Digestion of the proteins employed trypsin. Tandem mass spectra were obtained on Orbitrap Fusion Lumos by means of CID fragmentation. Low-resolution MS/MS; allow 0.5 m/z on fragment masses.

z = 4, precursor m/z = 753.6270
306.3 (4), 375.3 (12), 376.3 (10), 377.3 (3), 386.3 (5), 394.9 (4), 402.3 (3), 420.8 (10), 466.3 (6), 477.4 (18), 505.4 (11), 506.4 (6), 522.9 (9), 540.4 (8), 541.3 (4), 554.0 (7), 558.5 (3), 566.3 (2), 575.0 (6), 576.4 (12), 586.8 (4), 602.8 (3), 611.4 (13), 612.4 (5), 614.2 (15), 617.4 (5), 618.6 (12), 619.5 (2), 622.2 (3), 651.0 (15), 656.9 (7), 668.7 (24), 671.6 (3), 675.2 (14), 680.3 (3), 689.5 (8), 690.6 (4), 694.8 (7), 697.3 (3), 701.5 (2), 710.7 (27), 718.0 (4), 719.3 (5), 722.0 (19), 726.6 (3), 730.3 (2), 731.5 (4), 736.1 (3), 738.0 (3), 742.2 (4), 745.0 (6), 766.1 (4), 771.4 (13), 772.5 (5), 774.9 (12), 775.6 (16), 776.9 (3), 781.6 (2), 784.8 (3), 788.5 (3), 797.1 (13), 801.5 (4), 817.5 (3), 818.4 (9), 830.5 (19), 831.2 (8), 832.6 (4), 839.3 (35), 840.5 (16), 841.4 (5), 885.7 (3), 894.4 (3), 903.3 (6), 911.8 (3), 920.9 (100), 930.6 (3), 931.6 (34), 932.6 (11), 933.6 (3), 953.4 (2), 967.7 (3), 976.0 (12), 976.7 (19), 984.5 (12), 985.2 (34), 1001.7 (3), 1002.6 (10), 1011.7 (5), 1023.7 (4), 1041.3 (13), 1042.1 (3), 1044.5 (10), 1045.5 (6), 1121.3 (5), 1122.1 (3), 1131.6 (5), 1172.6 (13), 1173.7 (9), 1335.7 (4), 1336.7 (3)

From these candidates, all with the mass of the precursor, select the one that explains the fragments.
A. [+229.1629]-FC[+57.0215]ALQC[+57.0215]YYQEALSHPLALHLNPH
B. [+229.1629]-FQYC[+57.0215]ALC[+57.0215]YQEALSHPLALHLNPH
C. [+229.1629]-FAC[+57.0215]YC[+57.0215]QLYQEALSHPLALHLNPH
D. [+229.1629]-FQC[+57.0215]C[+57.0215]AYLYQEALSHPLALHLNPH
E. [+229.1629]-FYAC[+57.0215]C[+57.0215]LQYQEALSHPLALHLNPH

E, i.e. [+229.1629]-FYAC[+57.0215]C[+57.0215]LQYQEALSHPLALHLNPH.

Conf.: 0.99
Fragment annotation:
y5	617.4
y7 +AL	801.5
y9 +PL	1011.7
y11^2 +SH	618.6
y12^2 +L	675.2
y13^2 +A	710.7
y14^2 +E	774.9
y15^2 +Q	839.3
y16^3 +Y	614.2
y17^2 +Q	984.5
y18^2 +L	1041.3
y19^2 +C[+57.0215]	1121.3
b2 +[+229.1629]-FY	540.4
b3 +A	611.4
b4 +C[+57.0215]	771.4
b5 +C[+57.0215]	931.6
b6 +L	1044.5
b6^2	522.9
b7 +Q	1172.6
b8 +Y	1335.7
b10^2 +QE	797.1
y16^2 or b21^3	920.9
b3 13C	612.4
b4 13C	772.5
b6 13C	1045.5
b7 13C	1173.7
b8 13C	1336.7